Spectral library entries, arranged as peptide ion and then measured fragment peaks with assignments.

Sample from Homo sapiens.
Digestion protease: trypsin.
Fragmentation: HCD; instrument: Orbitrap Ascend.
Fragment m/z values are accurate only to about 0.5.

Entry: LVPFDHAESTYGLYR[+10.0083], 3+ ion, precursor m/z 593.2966
peak 143.12 / 6,
peak 157.12 / 7,
peak 175.05 / 5,
peak 185.14 / 23 (y1+),
peak 186.08 / 11,
peak 193.11 / 9,
peak 199.14 / 6,
peak 213.12 / 7 (b2+),
peak 221.09 / 13,
peak 227.03 / 8,
peak 239.03 / 5,
peak 246.16 / 7,
peak 249.13 / 6,
peak 264.10 / 9,
peak 268.15 / 8,
peak 277.06 / 7,
peak 280.99 / 9,
peak 285.03 / 26,
peak 286.17 / 5,
peak 292.11 / 6,
peak 298.99 / 10,
peak 345.05 / 5,
peak 355.02 / 100 (b6++),
peak 356.04 / 6,
peak 360.03 / 6,
peak 371.31 / 6,
peak 401.05 / 6,
peak 430.12 / 5,
peak 458.38 / 5,
peak 470.19 / 7,
peak 497.27 / 8,
peak 510.51 / 5,
peak 518.28 / 13 (y4+),
peak 537.33 / 17,
peak 538.32 / 22,
peak 539.33 / 15,
peak 568.29 / 7,
peak 574.33 / 5,
peak 575.41 / 6,
peak 583.42 / 5,
peak 603.82 / 13 (y10++),
peak 644.48 / 18,
peak 661.08 / 7,
peak 681.41 / 12 (y5+),
peak 708.49 / 5,
peak 714.50 / 5,
peak 734.75 / 5,
peak 758.45 / 8,
peak 774.58 / 6,
peak 782.61 / 5,
peak 783.51 / 44 (y13++),
peak 795.42 / 5,
peak 796.39 / 9,
peak 861.43 / 11,
peak 869.47 / 13 (y7+),
peak 871.51 / 5,
peak 908.61 / 6,
peak 909.63 / 7,
peak 972.57 / 17,
peak 998.49 / 10 (y8+),
peak 1015.54 / 15,
peak 1069.51 / 15 (y9+),
peak 1086.54 / 10,
peak 1206.62 / 6 (y10+)
Probability correct: 99%

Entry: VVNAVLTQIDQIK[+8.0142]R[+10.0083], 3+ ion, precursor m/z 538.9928
peak 136.04 / 8,
peak 137.07 / 2,
peak 157.13 / 3,
peak 159.10 / 9,
peak 167.03 / 3,
peak 171.10 / 8 (a2+),
peak 183.08 / 2,
peak 185.12 / 8 (y1+),
peak 186.09 / 2,
peak 187.09 / 6,
peak 199.09 / 3 (b2+),
peak 223.06 / 3,
peak 249.14 / 2,
peak 256.12 / 11,
peak 285.11 / 5 (a3+),
peak 313.12 / 3 (b3+),
peak 385.13 / 5,
peak 437.88 / 3,
peak 443.30 / 3,
peak 450.32 / 2,
peak 451.22 / 3,
peak 509.46 / 2,
peak 510.30 / 5 (y8++),
peak 514.26 / 2,
peak 522.35 / 3,
peak 530.11 / 5,
peak 562.42 / 2 (y4+),
peak 566.91 / 3 (y9++),
peak 576.90 / 7,
peak 608.41 / 3,
peak 616.39 / 4 (y10++),
peak 617.46 / 2,
peak 633.43 / 18,
peak 651.25 / 3,
peak 661.35 / 14,
peak 662.31 / 3,
peak 677.50 / 3 (y5+),
peak 700.21 / 3,
peak 705.99 / 2,
peak 708.97 / 8 (y12++),
peak 714.98 / 69,
peak 716.08 / 3,
peak 742.34 / 2,
peak 743.47 / 2,
peak 749.43 / 8 (y13-H2O++),
peak 757.85 / 5,
peak 758.51 / 100 (y13++),
peak 759.86 / 4,
peak 763.52 / 5,
peak 764.43 / 5,
peak 768.47 / 7,
peak 776.40 / 3,
peak 790.50 / 5 (y6+),
peak 855.51 / 8,
peak 875.49 / 3,
peak 892.44 / 2,
peak 918.60 / 4 (y7+),
peak 963.57 / 4,
peak 986.48 / 10,
peak 987.43 / 4,
peak 1019.61 / 6 (y8+),
peak 1132.71 / 6 (y9+),
peak 1173.50 / 3,
peak 1260.56 / 4
Probability correct: 99%